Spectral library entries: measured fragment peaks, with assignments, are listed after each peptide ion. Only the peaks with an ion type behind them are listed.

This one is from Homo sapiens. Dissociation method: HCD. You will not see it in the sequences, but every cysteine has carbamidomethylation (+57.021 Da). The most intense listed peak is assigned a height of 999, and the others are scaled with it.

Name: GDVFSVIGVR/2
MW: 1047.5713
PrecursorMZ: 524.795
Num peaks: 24
120.081 215 imm(F)
158.093 21 y1-NH3
169.098 20 SV-H2O internal
173.057 66 b2
175.119 119 y1
187.108 539 SV internal
215.104 66 DV internal
219.150 91 VF-CO internal
235.109 44 FS internal
244.131 63 a3
247.145 41 VF internal
257.161 20 y2-NH3
272.125 241 b3
274.188 23 y2
314.184 46 y3-NH3
331.208 251 y3
427.269 15 y4-NH3
444.294 382 y4
506.231 18 b5
543.362 262 y5
630.395 999 y6
759.454 73 y7-H2O
777.463 936 y7
876.539 47 y8
Assignment confidence: confident

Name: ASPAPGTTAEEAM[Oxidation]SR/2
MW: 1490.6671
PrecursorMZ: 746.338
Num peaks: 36
185.092 12 SP internal
238.118 126 b3-H2O
256.128 157 b3
299.171 65 a4
309.155 27 b4-H2O
323.169 10 PAPG internal
327.165 118 b4
357.176 11 PGTT internal
409.186 10 y3
424.219 17 b5
428.214 14 PGTTA internal
480.222 29 y4
551.261 92 y11-CH4SO++
557.256 14 PGTTAE internal
574.255 138 y11-H2O++
582.290 12 b7
583.260 999 y11++
609.265 38 y5
618.779 51 y12++
635.306 26 y13-CH4SO++
658.299 31 y13-H2O++
665.322 15 b8-H2O
667.304 284 y13++
710.819 28 y14++
738.303 60 y6
809.344 69 y7
846.393 15 y8-CH4SO
910.391 83 y8
1004.466 17 y10-CH4SO
1011.436 37 y9
1068.460 73 y10
1101.514 150 y11-CH4SO
1147.506 19 y11-H2O
1165.512 545 y11
1236.547 48 y12
1333.614 19 y13
Assignment confidence: confident

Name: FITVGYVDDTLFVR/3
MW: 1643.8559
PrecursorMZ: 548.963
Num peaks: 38
120.081 999 imm(F)
136.076 479 imm(Y)
158.093 72 y1-NH3
173.129 294 TV-CO internal
175.119 340 y1
183.113 49 TV-H2O internal
187.108 60 VD-CO internal
187.144 123 IT-CO internal
193.097 132 GY-CO internal
197.129 80 IT-H2O internal
199.072 52 DT-H2O internal
201.123 298 TV internal
215.104 62 VD internal
215.139 126 IT internal
217.082 64 DT internal
219.149 89 FV-CO internal
221.092 65 GY internal
231.062 54 DD internal
233.165 402 a2
247.145 70 FV internal
257.162 86 y2-NH3
258.144 88 TVG internal
261.160 163 b2
274.187 120 y2
314.098 47 DDT-H2O internal
320.159 61 VGY internal
332.108 47 DDT internal
344.197 128 b3-H2O
362.208 83 b3
404.231 44 y3-NH3
421.256 411 y3
534.340 267 y4
635.389 292 y5
750.417 201 y6
847.432 78 y7-H2O
865.442 296 y7
1166.584 43 y10-H2O
1184.601 46 y10
Assignment confidence: confident

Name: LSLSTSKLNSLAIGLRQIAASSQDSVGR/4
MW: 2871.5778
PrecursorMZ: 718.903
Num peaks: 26
173.128 988 a2
175.119 227 y1
201.123 968 b2
216.098 222 SQ internal
216.133 227 SK internal
232.140 209 y2
242.149 220 QI internal
296.196 330 b3-H2O
418.240 999 y4
533.267 813 y5
661.323 376 y6
748.352 362 y7
772.910 850 y15++
829.450 624 y16++
835.381 398 y8
853.794 264 y25+++
864.969 970 y17++
891.503 278 y26+++
906.422 334 y9
920.506 301 y27+++
965.027 187 y19++
977.455 225 y10
1013.559 203 b10-H2O
1022.055 528 y20++
1031.580 333 b10
1078.592 483 y21++
Assignment confidence: confident